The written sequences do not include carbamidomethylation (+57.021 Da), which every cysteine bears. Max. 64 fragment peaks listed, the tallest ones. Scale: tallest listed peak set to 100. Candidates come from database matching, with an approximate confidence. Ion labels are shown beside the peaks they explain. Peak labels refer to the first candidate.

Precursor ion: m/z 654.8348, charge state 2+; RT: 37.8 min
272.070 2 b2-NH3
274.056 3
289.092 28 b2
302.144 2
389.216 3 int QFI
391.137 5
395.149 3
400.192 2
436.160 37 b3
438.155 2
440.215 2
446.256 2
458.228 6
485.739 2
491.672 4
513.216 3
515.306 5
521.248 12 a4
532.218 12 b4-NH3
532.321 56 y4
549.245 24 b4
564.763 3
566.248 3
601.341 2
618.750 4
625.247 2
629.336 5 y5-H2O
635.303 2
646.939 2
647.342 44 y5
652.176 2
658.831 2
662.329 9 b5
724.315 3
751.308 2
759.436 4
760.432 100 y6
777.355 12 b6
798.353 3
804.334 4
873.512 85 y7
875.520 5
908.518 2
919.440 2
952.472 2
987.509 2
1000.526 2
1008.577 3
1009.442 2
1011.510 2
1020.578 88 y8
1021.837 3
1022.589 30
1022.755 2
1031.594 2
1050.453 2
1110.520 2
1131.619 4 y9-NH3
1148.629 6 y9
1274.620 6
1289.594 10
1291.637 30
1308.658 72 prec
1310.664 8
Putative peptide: CQFILDPIFR
Match confidence: 0.99
PTMs: only the fixed ones
Precursor error: -11.1 ppm
Bond coverage: 6 of 9
From protein: Elongation factor 2 (PDIGIT_LOCUS278, A0A9W4XJB9)
Protein positions: 274-283
Taxon: Periconia digitata

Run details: Material from Periconia digitata was analysed. Experimental condition: strain: Y3 (CNCM I-4278); material: mycelium. Protease used: trypsin. The mass spectrometer was timsTOF Pro.